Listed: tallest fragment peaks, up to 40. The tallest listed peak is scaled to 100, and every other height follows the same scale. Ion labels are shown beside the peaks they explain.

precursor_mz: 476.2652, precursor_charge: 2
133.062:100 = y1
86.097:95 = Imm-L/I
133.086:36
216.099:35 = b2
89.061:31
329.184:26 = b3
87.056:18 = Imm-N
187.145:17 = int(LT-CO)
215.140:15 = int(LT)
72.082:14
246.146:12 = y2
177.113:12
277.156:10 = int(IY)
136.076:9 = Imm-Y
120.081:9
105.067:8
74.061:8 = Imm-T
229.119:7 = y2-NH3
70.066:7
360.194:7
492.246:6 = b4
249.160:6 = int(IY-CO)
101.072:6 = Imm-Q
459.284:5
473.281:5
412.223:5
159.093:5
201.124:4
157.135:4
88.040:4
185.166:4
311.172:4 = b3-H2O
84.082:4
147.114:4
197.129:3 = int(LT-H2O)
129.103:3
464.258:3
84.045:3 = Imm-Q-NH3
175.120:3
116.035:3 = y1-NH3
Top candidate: SQIYLTLN
Posterior probability: 98%
Next best: nothing close
Mods: none; Molecular formula: C43H70N10O14; Calculated mass: 950.5073 Da; Mass error: +9.0 ppm; Explained intensity: 68%; Backbone bonds with an ion: 5 of 7; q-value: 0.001; Protein's organism: Equus caballus; Peptide ends: one end was not made by the enzyme

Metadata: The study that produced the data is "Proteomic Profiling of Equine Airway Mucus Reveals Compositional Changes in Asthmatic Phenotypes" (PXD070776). The sample is from Equus caballus. Protein cleavage by trypsin. Tandem mass spectra were obtained on Q Exactive HF by means of HCD fragmentation.